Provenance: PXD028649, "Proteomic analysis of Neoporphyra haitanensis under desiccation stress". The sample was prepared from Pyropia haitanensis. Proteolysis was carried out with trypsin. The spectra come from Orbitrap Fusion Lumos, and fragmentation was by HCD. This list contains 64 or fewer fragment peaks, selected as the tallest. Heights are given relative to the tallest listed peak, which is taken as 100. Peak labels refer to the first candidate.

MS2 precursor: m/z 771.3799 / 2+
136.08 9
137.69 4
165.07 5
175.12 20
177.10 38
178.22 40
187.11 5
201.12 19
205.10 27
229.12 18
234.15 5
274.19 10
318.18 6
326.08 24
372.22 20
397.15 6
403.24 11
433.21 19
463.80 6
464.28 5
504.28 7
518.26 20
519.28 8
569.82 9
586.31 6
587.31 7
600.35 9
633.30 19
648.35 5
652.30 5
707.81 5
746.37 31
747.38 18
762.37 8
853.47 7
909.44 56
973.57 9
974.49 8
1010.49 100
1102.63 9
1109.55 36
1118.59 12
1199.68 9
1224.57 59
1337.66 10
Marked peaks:
Imm-Y: 136.08
y(1)+: 175.12
a(2)+: 177.10
int(VT): 201.12
b(2)+: 205.10
int(LD): 229.12
y(2)+: 274.19
b(3)+: 318.18
y(3)+: 403.24
b(4)+: 433.21
y(4)+: 518.26
y(5)+: 633.30
y(6)+: 746.37
prec-H2O++: 762.37
y(7)+: 909.44
y(8)+: 1010.49
y(9)+: 1109.55
y(10)+: 1224.57
y(11)+: 1337.66
Match: GFLDVTYLDDEVR
Reliability: very strong
Formula: C69H104N16O24; Theoretical neutral mass: 1540.7409 Da; Error: +2.8 ppm; Share of listed intensity explained: 67%; Neutral mass: 1540.745 Da